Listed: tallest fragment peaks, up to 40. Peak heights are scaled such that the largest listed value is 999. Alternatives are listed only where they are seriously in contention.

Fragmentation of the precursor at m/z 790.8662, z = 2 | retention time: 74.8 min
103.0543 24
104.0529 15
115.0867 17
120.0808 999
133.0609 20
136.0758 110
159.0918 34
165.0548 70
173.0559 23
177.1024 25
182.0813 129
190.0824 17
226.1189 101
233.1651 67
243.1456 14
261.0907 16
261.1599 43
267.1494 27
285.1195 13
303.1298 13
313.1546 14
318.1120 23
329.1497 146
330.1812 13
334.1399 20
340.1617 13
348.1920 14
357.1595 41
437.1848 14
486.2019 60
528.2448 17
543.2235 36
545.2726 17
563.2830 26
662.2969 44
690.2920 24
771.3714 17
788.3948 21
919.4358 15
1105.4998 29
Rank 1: LFSTNPQMEGFFY
ID confidence: very likely, 90%
Also possible: none in contention
Mods: none | Calculated monoisotopic mass: 1579.7017 Da | Explained intensity: 85% | Cleavages seen: 8 of 12 | Observed mass: 1579.718 Da | Termini: one end was not made by the enzyme | Order taken from the database: L1-F2, T4-N5, P6-Q7, E9-G10
Peak labels: {"120.0808": "F immonium", "329.1497": "y2", "182.0813": "y1", "136.0758": "Y immonium", "226.1189": "int(PQ)", "233.1651": "a2", "486.2019": "int(PQME)", "261.1599": "b2", "357.1595": "int(PQM)", "543.2235": "int(PQMEG)", "1105.4998": "b10", "563.2830": "b5", "690.2920": "int(PQMEGF)", "318.1120": "int(MEG)", "788.3948": "b7", "334.1399": "int(EGF)", "545.2726": "b5-H2O", "771.3714": "b7-NH3", "261.0907": "int(ME)", "104.0529": "M immonium", "919.4358": "b8", "348.1920": "b3", "303.1298": "int(STN)", "340.1617": "int(NPQ)", "330.1812": "b3-H2O", "285.1195": "int(STN-H2O)"}

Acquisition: The digesting enzyme was trypsin. MS/MS fragmentation: HCD.